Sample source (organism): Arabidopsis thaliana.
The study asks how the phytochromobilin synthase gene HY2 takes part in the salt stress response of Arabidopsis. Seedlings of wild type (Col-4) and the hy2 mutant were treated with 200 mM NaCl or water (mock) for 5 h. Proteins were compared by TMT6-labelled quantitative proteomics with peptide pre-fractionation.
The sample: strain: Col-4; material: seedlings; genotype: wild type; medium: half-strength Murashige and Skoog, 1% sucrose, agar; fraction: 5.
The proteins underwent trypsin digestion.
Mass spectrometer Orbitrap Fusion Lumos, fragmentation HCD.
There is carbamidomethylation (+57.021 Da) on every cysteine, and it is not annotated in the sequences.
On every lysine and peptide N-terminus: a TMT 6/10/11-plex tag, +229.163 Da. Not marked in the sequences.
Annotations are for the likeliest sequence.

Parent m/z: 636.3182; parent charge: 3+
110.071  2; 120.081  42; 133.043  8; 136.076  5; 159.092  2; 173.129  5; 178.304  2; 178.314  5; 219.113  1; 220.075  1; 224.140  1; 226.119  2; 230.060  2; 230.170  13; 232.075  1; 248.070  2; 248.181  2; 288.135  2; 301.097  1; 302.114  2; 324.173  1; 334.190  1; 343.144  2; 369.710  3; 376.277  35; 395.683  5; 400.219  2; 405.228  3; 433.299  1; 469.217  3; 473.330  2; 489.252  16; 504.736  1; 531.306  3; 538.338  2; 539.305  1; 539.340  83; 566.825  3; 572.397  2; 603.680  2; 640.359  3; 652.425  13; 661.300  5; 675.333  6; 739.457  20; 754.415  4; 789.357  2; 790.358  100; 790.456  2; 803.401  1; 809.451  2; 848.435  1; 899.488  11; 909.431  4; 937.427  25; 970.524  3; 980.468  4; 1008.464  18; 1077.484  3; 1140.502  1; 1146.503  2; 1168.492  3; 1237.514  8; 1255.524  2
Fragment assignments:
790.358: b5
539.340: y2
120.081: imm F
376.277: y1
937.427: b6
739.457: y4
1008.464: b7
489.252: b3
652.425: y3
230.170: intact tag
899.488: y5
1237.514: b9-H2O
133.043: imm C(cam)
675.333: b4
136.076: imm Y
980.468: a7
909.431: a6
1168.492: b8
970.524: y6
248.070: internal CS
1255.524: b9
230.060: internal CS-H2O
159.092: imm W
302.114: internal DW
232.075: internal AC
1140.502: a8
219.113: internal FA
220.075: internal CS-CO
Best candidate: SGDWDFACSIYK (99%)
Modifications: only the fixed ones
Monoisotopic mass: 1905.9337 Da
Precursor error: -0.5 ppm
Intensity explained: 83%
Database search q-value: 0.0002